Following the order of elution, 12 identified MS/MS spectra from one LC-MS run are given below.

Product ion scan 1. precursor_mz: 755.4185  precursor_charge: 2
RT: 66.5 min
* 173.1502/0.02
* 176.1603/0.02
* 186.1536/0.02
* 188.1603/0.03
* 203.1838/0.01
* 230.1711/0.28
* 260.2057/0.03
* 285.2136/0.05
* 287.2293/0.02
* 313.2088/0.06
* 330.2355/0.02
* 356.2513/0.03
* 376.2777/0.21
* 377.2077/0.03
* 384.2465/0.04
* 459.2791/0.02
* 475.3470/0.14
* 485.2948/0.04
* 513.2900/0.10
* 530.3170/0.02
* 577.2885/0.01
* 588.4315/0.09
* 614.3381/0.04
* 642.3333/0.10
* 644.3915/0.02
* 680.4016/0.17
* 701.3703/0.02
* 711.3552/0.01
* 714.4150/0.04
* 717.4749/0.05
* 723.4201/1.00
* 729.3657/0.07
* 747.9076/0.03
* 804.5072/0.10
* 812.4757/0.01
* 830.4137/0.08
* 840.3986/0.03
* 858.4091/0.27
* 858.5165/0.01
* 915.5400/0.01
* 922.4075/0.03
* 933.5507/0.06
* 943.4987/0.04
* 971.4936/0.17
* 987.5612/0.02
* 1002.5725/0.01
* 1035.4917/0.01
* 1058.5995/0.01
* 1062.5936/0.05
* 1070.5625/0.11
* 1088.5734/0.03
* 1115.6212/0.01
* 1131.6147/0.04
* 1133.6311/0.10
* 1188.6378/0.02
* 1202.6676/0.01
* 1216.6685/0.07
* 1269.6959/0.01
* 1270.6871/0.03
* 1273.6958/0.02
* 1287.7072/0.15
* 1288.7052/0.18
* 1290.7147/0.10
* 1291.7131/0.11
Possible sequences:
1) [TMT6plex]-M[Oxidation]AEESEIVK[TMT6plex] (very strong)
Monoisotopic mass: 1508.8162 Da
Cleavages seen: 8 of 8
From protein: ATPase (Dhaf_3829, B8FRT5)
Measured neutral mass: 1508.822 Da
Peak identities:
723.42 → precursor-CH4SO++
230.17 → intact tag
858.41 → b6-CH4SO
376.28 → y1
971.49 → b7-CH4SO
475.35 → y2
1070.56 → b8-CH4SO
1133.63 → y8
642.33 → b4-CH4SO
804.51 → y5
513.29 → b3-CH4SO
588.43 → y3
729.37 → b5-CH4SO
933.55 → y6
1062.59 → y7
717.47 → y4
384.25 → b2-CH4SO
377.21 → b1
922.41 → b6
1035.49 → b7
1115.62 → y8-H2O
577.29 → b3
915.54 → y6-H2O

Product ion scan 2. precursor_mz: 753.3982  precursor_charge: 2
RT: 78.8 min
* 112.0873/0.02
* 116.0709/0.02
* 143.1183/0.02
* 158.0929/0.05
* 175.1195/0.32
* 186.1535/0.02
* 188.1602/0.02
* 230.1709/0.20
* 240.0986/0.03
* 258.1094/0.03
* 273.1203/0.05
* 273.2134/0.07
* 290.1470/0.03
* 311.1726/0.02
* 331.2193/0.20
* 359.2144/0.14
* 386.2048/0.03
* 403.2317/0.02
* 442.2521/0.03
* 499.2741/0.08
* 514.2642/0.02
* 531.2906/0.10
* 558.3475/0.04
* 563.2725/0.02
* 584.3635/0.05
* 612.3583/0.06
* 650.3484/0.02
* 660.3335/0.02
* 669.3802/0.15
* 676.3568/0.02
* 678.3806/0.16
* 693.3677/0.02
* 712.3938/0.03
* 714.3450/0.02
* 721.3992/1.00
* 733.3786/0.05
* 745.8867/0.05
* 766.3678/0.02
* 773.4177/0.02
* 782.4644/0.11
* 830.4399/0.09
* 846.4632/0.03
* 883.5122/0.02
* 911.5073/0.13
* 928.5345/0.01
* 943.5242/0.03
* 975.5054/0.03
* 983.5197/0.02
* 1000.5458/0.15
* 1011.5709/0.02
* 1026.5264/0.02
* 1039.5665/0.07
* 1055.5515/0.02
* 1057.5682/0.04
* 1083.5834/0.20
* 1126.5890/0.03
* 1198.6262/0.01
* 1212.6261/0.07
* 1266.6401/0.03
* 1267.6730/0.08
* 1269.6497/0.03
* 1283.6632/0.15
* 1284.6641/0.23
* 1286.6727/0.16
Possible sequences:
1) [TMT6plex]-EM[Oxidation]GIGLEQLDR (very strong)
Monoisotopic mass: 1504.7758 Da
Cleavages seen: 10 of 10
From protein: Ferredoxin (Dhaf_3310, B8G2H8)
Measured neutral mass: 1504.782 Da
Peak identities:
721.40 → precursor-CH4SO++
175.12 → y1
331.22 → a1
1083.58 → y10-CH4SO
230.17 → intact tag
669.38 → b5-CH4SO
1000.55 → y9
359.21 → b1
911.51 → b7-CH4SO
782.46 → b6-CH4SO
531.29 → y4
830.44 → y7
1267.67 → b10-CH4SO
499.27 → b3-CH4SO
1039.57 → b8-CH4SO
612.36 → b4-CH4SO
733.38 → b5
273.12 → y2-NH3
158.09 → y1-NH3
442.25 → b2-CH4SO
943.52 → y8
846.46 → b6
975.51 → b7
290.15 → y2
386.20 → y3-NH3
676.36 → b4
660.33 → y5
563.27 → b3
403.23 → y3
514.26 → y4-NH3
773.42 → y6
112.09 → imm R-NH3
983.52 → y9-NH3

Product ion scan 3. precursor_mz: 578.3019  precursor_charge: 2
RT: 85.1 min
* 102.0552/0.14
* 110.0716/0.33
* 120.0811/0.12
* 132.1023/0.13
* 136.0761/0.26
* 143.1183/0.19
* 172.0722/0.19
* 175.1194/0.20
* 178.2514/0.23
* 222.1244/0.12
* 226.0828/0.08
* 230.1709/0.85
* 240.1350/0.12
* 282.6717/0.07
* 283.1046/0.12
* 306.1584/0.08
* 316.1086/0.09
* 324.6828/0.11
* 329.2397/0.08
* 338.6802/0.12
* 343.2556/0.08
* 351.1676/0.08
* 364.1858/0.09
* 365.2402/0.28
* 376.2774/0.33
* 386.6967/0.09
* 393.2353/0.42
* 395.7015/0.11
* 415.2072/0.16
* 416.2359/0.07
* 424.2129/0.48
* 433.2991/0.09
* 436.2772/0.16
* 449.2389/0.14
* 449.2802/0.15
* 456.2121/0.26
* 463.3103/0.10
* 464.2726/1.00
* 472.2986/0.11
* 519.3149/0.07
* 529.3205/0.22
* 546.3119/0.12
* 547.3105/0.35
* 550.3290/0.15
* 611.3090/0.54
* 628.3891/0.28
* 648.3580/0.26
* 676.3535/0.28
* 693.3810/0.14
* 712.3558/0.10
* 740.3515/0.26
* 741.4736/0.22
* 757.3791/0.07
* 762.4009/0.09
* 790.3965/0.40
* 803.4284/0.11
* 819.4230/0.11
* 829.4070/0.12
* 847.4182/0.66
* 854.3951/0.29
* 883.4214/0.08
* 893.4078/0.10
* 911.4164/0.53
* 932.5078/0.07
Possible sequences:
1) [TMT6plex]-YAM[Oxidation]ENGII (very strong)
Monoisotopic mass: 1154.5845 Da
Cleavages seen: 7 of 7
From protein: Stage 0 sporulation protein A homolog (Dhaf_1194, B8G137)
Measured neutral mass: 1154.589 Da
Peak identities:
464.27 → b2
230.17 → intact tag
847.42 → b6-CH4SO
611.31 → b3
911.42 → b6
393.24 → b1
790.40 → b5-CH4SO
547.31 → b3-CH4SO
854.40 → b5
676.35 → b4-CH4SO
365.24 → a1
136.08 → imm Y
740.35 → b4
436.28 → a2
102.06 → imm E
132.10 → y1
893.41 → b6-H2O
712.36 → a4
883.42 → a6

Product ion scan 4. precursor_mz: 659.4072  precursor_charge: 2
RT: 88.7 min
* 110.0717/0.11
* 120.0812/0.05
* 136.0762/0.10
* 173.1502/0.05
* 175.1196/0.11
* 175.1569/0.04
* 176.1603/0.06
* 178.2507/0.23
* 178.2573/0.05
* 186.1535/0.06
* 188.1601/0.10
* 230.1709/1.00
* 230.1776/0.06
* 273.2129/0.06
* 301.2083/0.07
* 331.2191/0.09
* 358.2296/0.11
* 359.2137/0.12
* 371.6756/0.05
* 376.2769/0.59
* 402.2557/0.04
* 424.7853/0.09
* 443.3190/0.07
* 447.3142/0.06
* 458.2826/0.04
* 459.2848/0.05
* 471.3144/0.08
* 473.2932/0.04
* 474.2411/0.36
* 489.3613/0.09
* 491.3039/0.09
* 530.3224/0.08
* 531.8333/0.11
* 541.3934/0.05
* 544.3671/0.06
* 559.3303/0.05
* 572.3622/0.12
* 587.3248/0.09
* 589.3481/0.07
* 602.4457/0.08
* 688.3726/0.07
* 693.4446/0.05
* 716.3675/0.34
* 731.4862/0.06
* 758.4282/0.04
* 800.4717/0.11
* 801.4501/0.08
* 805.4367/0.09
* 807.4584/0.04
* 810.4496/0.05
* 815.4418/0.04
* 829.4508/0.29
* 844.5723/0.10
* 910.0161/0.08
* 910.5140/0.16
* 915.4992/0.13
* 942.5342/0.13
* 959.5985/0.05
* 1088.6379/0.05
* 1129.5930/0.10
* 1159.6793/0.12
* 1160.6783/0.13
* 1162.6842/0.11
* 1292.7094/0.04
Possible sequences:
1) [TMT6plex]-EDLELIK[TMT6plex] (strong)
2) [TMT6plex]-EDIELLK[TMT6plex] (very weak)
The I/L forms fit the peaks equally well.
Monoisotopic mass: 1316.7957 Da
Cleavages seen: 6 of 6
Measured neutral mass: 1316.800 Da
Peak identities (first sequence):
230.17 → intact tag
376.28 → y1
474.24 → b2
716.37 → b4
829.45 → b5
942.53 → b6
359.21 → b1
844.57 → y5
489.36 → y2
587.32 → b3
331.22 → a1
602.45 → y3
688.37 → a4
731.49 → y4
559.33 → a3
959.60 → y6

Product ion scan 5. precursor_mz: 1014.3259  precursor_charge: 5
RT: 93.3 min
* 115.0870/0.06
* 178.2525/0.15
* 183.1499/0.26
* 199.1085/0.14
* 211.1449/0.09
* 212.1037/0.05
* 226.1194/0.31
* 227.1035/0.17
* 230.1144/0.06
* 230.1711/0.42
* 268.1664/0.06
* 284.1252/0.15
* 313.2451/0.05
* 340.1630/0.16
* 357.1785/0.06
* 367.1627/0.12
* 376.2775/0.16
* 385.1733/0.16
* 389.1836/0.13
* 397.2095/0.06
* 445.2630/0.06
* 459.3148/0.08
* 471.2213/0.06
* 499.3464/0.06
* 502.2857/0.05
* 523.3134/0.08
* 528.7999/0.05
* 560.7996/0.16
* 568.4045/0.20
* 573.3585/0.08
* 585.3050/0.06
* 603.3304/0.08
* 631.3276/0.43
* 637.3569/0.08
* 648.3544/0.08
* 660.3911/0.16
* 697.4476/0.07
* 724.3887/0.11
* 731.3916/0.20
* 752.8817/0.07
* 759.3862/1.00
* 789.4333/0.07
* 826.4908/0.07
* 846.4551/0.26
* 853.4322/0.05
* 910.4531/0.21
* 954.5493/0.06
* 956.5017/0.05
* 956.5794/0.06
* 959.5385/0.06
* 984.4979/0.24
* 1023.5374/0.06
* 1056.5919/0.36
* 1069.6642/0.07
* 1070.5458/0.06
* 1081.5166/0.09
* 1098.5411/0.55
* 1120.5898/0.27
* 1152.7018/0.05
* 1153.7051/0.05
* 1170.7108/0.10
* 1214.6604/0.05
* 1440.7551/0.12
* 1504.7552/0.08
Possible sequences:
1) [TMT6plex]-TNGEQPQNPSTGQTQQEEPLK[TMT6plex]PQYLTPIPEGTPLGESNM[Oxidation]K[TMT6plex] (strong)
Monoisotopic mass: 5066.5751 Da
Cleavages seen: 15 of 39
From protein: Prokaryotic membrane lipoprotein lipid attachment site profile (Dhaf_4456, B8FVQ8)
Measured neutral mass: 5066.593 Da
Peak identities:
759.39 → b5
1098.54 → b8
631.33 → b4
230.17 → intact tag
1056.59 → y8-CH4SO
226.12 → internal-QP
1120.59 → y8
183.15 → internal-PL-CO
846.46 → y6-CH4SO
984.50 → b7
910.45 → y6
731.39 → a5
568.40 → internal-PLK[TMT6plex]
227.10 → internal-EP
340.16 → internal-PQN
376.28 → y1
560.80 → y8++
660.39 → y4-CH4SO
385.17 → internal-PEGT
284.13 → internal-PEG
199.11 → internal-TP
389.18 → internal-PQY
1440.76 → y12-CH4SO
724.39 → y4
211.14 → internal-PL
1081.52 → b8-NH3
1504.76 → y12
459.31 → y2-CH4SO
573.36 → y3-CH4SO
523.31 → y2
637.36 → y3
603.33 → a4
752.88 → y12++
697.45 → internal-EPLK[TMT6plex]
789.43 → y5-CH4SO
1070.55 → a8
471.22 → internal-PSTGQ
268.17 → internal-PLG
959.54 → y7-CH4SO
445.26 → b2
956.58 → internal-PLK[TMT6plex]PQY
230.11 → internal-QT
1023.54 → y7
397.21 → internal-IPEG
1214.66 → y10-CH4SO
956.50 → y16-NH3++
212.10 → internal-NP
853.43 → y5
528.80 → y8-CH4SO++
502.29 → b3

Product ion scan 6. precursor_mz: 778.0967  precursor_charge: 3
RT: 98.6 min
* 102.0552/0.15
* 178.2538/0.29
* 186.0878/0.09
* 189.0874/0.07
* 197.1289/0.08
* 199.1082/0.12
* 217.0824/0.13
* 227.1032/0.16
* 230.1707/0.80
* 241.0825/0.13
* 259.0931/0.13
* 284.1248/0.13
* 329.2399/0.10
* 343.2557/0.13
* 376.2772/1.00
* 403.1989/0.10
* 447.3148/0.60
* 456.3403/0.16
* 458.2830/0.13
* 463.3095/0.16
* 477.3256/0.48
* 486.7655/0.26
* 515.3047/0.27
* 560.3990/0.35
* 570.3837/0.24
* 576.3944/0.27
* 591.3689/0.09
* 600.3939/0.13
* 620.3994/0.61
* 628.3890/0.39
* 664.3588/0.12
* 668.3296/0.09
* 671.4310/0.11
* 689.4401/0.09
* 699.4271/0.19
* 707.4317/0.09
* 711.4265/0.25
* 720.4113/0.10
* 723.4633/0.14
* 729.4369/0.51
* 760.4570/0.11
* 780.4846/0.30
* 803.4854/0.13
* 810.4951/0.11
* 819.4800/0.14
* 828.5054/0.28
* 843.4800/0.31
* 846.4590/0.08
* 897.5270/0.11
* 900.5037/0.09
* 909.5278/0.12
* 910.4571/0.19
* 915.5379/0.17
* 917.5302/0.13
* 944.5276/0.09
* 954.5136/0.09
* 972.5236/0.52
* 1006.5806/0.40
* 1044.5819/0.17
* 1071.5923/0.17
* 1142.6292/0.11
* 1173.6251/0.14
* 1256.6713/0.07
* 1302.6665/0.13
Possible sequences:
1) [TMT6plex]-VEGITVSEEELNNELAK[TMT6plex] (very strong)
Monoisotopic mass: 2331.2575 Da
Cleavages seen: 16 of 16
From protein: Trigger factor 1 (tig1, Q24SJ8)
Measured neutral mass: 2331.268 Da
Peak identities:
376.28 → y1
230.17 → intact tag
447.31 → y2
729.44 → b5
628.39 → b4
560.40 → y3
828.51 → b6
515.30 → b3
711.43 → b5-H2O
1044.58 → b8
915.54 → b7
102.06 → imm E
1173.63 → b9
917.53 → y6
600.39 → a4
1302.67 → b10
803.49 → y5
458.28 → b2
671.43 → y4-H2O
810.50 → b6-H2O
897.53 → b7-H2O
1142.63 → y8-NH3
329.24 → b1
900.50 → y6-NH3
689.44 → y4
Probably mixed in: [TMT6plex]-GFM[Oxidation]SLETM[Oxidation]ELIVEQSK[TMT6plex] (3+), giving y2 463.31, y3 591.37, b4 668.33, y4 720.41, y5 819.48, b6 910.46

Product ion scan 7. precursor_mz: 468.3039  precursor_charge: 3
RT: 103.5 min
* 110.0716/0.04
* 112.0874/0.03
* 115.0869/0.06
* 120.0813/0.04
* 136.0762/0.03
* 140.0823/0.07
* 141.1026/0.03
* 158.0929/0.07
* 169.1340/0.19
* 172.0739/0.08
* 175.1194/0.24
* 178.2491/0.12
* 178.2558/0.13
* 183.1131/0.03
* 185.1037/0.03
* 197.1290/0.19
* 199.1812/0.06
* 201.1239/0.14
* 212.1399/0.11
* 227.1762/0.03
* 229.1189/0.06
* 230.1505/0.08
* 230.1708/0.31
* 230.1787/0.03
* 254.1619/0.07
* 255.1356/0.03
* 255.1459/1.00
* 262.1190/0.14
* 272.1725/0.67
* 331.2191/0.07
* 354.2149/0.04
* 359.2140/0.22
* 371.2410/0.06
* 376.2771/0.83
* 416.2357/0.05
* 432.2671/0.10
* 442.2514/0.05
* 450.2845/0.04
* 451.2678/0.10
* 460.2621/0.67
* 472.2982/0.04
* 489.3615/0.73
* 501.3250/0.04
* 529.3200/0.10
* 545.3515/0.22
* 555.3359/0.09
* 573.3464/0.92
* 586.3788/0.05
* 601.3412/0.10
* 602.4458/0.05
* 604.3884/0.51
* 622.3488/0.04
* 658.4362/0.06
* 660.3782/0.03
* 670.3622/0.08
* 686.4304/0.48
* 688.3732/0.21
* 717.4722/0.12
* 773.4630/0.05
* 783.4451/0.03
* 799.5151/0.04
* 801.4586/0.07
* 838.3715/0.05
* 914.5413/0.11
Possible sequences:
1) [TMT6plex]-ETILLDLK[TMT6plex] (very strong)
Monoisotopic mass: 1401.8849 Da
Cleavages seen: 7 of 7
From protein: Ribosomal silencing factor RsfS (rsfS, B8FUR4)
Measured neutral mass: 1401.890 Da
Peak identities:
573.35 → b3
376.28 → y1
489.36 → y2
460.26 → b2
604.39 → y3
686.43 → b4
230.17 → intact tag
359.21 → b1
545.35 → a3
201.12 → internal-LD-CO
717.47 → y4
914.54 → b6
432.27 → a2
555.34 → b3-H2O
331.22 → a1
199.18 → internal-IL-CO
658.44 → a4
229.12 → internal-LD
442.25 → b2-H2O
586.38 → y3-H2O
799.52 → b5
227.18 → internal-IL

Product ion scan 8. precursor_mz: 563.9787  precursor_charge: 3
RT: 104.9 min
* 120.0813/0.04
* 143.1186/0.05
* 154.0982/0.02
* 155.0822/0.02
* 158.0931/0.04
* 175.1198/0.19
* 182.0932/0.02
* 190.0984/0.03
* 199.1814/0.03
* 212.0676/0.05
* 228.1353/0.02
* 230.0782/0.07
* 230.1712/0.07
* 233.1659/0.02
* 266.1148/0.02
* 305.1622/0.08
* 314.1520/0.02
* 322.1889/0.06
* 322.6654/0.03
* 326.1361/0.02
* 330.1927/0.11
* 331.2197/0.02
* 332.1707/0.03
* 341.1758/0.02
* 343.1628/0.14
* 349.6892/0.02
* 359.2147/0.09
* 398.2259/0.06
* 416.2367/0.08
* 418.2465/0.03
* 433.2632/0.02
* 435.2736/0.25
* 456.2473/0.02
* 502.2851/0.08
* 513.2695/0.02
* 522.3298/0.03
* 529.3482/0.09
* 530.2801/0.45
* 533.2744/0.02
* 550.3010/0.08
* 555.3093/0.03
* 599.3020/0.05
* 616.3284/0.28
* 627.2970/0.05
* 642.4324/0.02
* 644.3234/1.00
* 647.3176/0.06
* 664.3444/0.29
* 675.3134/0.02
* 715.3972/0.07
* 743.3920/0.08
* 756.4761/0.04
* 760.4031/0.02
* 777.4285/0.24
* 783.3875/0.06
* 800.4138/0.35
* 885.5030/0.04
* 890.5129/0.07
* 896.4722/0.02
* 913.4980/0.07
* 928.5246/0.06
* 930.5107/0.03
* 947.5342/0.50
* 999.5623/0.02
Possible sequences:
1) [TMT6plex]-EGNNVGLINDLFR (very strong)
Monoisotopic mass: 1688.9049 Da
Cleavages seen: 12 of 12
From protein: Chemotaxis protein CheA (Dhaf_4155, B8FTS1)
Measured neutral mass: 1688.914 Da
Peak identities:
644.32 → b4
947.53 → y8
530.28 → b3
800.41 → b6
664.34 → y5
616.33 → a4
435.27 → y3
777.43 → y6
175.12 → y1
343.16 → internal-IND
359.21 → b1
502.29 → a3
305.16 → y2-NH3
416.24 → b2
743.39 → b5
550.30 → y4
715.40 → a5
890.51 → y7
230.17 → intact tag
913.50 → b7
230.08 → internal-ND
783.39 → b6-NH3
398.23 → b2-H2O
647.32 → y5-NH3
322.19 → y2
627.30 → b4-NH3
158.09 → y1-NH3
120.08 → imm F
885.50 → a7
930.51 → y8-NH3
418.25 → y3-NH3
228.14 → internal-IN
331.22 → a1
896.47 → b7-NH3
533.27 → y4-NH3
760.40 → y6-NH3
456.25 → internal-LIND

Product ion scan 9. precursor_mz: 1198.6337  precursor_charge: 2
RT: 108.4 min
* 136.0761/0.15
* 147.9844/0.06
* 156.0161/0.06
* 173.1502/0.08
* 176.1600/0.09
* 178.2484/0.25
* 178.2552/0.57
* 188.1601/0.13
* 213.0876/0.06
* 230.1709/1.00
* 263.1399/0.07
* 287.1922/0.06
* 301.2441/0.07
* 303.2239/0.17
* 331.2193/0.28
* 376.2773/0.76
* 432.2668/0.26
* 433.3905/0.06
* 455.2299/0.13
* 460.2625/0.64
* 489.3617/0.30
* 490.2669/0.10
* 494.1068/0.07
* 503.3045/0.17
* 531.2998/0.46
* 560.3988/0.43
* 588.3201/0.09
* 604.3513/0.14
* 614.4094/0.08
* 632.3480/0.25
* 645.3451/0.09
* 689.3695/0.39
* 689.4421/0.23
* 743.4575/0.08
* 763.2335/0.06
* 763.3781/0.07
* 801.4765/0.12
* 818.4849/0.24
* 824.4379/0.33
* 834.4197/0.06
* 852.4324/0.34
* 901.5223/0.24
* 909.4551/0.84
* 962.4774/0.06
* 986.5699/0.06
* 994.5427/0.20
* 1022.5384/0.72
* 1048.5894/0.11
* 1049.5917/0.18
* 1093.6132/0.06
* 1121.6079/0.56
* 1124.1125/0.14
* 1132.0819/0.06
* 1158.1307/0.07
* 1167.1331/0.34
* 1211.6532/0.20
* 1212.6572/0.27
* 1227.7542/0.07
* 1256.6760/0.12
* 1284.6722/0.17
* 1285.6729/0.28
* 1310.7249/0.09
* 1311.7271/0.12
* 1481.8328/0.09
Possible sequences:
1) [TMT6plex]-TEATGYGLVYFM[Oxidation]EEALK[TMT6plex] (very strong)
Monoisotopic mass: 2395.2387 Da
Cleavages seen: 15 of 16
From protein: Glutamate dehydrogenase (Dhaf_4852, B8G0B1)
Measured neutral mass: 2395.253 Da
Peak identities:
230.17 → intact tag
909.46 → b7
376.28 → y1
1022.54 → b8
460.26 → b2
1121.61 → b9
531.30 → b3
560.40 → y3
689.37 → b5
852.43 → b6
824.44 → a6
489.36 → y2
331.22 → b1
1212.66 → y8-CH4SO iso1
432.27 → a2
632.35 → b4
901.52 → y6-CH4SO
818.48 → y5
689.44 → y4
994.54 → a8
1211.65 → y8-CH4SO
303.22 → a1
1284.67 → b10
503.30 → a3
136.08 → imm Y
604.35 → a4
1256.68 → a10
1311.73 → y9-CH4SO iso1
1048.59 → y7-CH4SO
1310.72 → y9-CH4SO
263.14 → internal-VY
834.42 → b6-H2O
1093.61 → a9

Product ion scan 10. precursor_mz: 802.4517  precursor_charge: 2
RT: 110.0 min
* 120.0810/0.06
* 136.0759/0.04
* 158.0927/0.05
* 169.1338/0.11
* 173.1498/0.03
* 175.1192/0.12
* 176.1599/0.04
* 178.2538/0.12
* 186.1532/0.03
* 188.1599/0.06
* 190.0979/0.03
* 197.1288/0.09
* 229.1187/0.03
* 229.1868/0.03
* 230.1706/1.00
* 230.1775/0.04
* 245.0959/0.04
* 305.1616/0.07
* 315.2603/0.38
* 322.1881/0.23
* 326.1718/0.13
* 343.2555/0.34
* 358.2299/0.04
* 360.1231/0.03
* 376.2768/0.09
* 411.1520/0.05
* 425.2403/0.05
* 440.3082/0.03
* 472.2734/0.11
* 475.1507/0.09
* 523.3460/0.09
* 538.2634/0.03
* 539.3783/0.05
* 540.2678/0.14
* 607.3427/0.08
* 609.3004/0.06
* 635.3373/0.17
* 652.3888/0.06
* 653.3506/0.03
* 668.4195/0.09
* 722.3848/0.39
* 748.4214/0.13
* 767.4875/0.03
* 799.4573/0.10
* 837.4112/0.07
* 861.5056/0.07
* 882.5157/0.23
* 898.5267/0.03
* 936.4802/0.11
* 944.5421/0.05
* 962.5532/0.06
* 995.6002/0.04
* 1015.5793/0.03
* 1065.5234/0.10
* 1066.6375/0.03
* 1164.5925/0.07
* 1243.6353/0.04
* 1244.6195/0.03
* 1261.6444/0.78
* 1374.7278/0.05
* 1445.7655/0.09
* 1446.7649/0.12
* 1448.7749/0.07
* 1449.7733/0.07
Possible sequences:
1) [TMT6plex]-LPVEVDIASEFR (very strong)
Monoisotopic mass: 1602.8820 Da
Cleavages seen: 10 of 11
From protein: Glutamine--fructose-6-phosphate aminotransferase [isomerizing] (glmS, B8FX13)
Measured neutral mass: 1602.889 Da
Peak identities:
230.17 → intact tag
1261.64 → y11
722.38 → y6
315.26 → a1
343.26 → b1
322.19 → y2
882.52 → b6
540.27 → internal-PVEVD
326.17 → internal-PVE
175.12 → y1
936.48 → y8
169.13 → internal-PV-CO
1065.52 → y9
197.13 → internal-PV
668.42 → b4
837.41 → y7
305.16 → y2-NH3
1164.59 → y10
120.08 → imm F
609.30 → y5
539.38 → b3
425.24 → internal-PVEV
158.09 → y1-NH3
995.60 → b7
1243.64 → y11-H2O
1244.62 → y11-NH3
653.35 → internal-PVEVDI
538.26 → y4
229.12 → internal-VE
1066.64 → b8
767.49 → b5
440.31 → b2
Probably mixed in: [TMT6plex]-QNYILTAPM[Oxidation]DDVFEFK[TMT6plex] (3+), giving y1 376.28, b2 472.27, y2 523.35, b3 635.34, y3 652.39, b4 748.42, y4 799.46, b5 861.51, y5 898.53, b6 962.55

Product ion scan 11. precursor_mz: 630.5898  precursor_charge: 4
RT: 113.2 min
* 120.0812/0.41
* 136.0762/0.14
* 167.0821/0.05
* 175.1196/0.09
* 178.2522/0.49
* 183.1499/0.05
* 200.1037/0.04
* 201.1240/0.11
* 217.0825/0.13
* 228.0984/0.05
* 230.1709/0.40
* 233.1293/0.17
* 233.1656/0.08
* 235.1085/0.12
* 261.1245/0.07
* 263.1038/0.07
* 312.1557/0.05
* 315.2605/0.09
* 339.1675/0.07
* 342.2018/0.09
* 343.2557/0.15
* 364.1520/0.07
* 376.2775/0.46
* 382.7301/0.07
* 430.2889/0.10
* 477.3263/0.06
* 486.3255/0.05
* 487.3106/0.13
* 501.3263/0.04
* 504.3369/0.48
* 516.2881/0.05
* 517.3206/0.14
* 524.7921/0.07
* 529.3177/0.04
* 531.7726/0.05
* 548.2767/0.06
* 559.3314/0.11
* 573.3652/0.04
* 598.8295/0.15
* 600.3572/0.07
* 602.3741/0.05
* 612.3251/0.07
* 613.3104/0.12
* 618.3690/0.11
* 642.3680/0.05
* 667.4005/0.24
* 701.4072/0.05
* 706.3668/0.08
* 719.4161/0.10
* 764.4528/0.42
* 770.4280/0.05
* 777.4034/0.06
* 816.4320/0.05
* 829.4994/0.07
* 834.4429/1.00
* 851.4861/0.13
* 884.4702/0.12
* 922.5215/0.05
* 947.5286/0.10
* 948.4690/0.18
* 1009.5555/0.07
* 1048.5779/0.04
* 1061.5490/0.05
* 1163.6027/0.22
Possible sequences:
1) [TMT6plex]-LSSTTDITDFLSSASPYQK[TMT6plex] (very strong)
Monoisotopic mass: 2518.3208 Da
Cleavages seen: 16 of 18
From protein: RNA binding S1 domain protein (Dhaf_2903, B8FYK3)
Measured neutral mass: 2518.330 Da
Peak identities:
834.44 → b6
504.34 → y2
376.28 → y1
764.45 → y4
120.08 → imm F
230.17 → intact tag
667.40 → y3
1163.60 → b9
233.13 → internal-PY-CO
343.26 → b1
517.32 → b3
136.08 → imm Y
217.08 → internal-TD
851.49 → y5
487.31 → y2-NH3
235.11 → internal-DF-CO
618.37 → b4
201.12 → internal-LS
719.42 → b5
947.53 → b7
430.29 → b2
315.26 → a1
1009.56 → y7
263.10 → internal-DF
600.36 → b4-H2O
261.12 → internal-PY
382.73 → y4++
364.15 → internal-TDF
701.41 → b5-H2O
486.33 → y2-H2O
816.43 → b6-H2O
922.52 → y6
1048.58 → b8

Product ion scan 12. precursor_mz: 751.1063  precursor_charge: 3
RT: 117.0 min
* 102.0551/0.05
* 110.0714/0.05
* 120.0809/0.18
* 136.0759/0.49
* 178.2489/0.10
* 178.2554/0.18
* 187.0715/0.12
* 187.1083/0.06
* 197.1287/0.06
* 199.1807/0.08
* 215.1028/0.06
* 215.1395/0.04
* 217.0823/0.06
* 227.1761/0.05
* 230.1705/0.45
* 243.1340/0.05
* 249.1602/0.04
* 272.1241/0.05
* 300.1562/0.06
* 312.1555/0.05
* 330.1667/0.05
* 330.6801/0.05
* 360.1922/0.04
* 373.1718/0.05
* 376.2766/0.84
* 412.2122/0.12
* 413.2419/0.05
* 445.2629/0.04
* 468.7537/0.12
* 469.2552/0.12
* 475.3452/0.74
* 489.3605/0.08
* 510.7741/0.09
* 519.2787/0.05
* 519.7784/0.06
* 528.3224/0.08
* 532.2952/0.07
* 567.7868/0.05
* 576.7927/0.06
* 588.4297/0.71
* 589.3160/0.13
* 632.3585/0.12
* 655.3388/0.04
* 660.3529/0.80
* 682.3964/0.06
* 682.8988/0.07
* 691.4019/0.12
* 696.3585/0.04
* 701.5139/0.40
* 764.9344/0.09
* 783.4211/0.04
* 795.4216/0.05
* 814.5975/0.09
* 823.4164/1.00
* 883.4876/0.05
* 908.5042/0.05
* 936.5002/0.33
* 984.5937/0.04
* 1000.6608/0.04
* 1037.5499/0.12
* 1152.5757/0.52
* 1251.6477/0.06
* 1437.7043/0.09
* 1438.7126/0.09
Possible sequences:
1) [TMT6plex]-TNSGAYLTDVGELIIVK[TMT6plex] (very strong)
Monoisotopic mass: 2250.2877 Da
Cleavages seen: 14 of 16
From protein: Transcriptional regulator, LysR family (Dhaf_4911, B8G0G9)
Measured neutral mass: 2250.297 Da
Peak identities:
823.42 → b6
376.28 → y1
660.35 → b5
475.35 → y2
588.43 → y3
1152.58 → b9
136.08 → imm Y
230.17 → intact tag
701.51 → y4
936.50 → b7
589.32 → b4
187.07 → internal-GE
1037.55 → b8
632.36 → a5
1438.71 → b12 iso1
814.60 → y5
1437.70 → b12
199.18 → internal-LI-CO
532.30 → b3
197.13 → internal-LT-H2O
215.10 → internal-DV
300.16 → internal-GEL
1251.65 → b10
217.08 → internal-TD
187.11 → internal-DV-CO
272.12 → internal-DVG
795.42 → a6
330.17 → internal-LTD
243.13 → internal-EL
312.16 → internal-LTD-H2O
908.50 → a7
373.17 → internal-TDVG
227.18 → internal-LI
102.06 → imm E
413.24 → internal-GELI
215.14 → internal-LT
1000.66 → y7
445.26 → b2

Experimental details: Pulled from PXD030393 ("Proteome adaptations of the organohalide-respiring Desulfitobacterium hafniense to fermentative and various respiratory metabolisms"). Taxon: Desulfitobacterium hafniense DCB-2. Recorded for this sample: strain: DCB-2; material: cells; extract: OFF-Gel peptide fraction; fraction: 01. The proteins were cleaved with trypsin. Instrument: Orbitrap Fusion Lumos (fragmentation by HCD).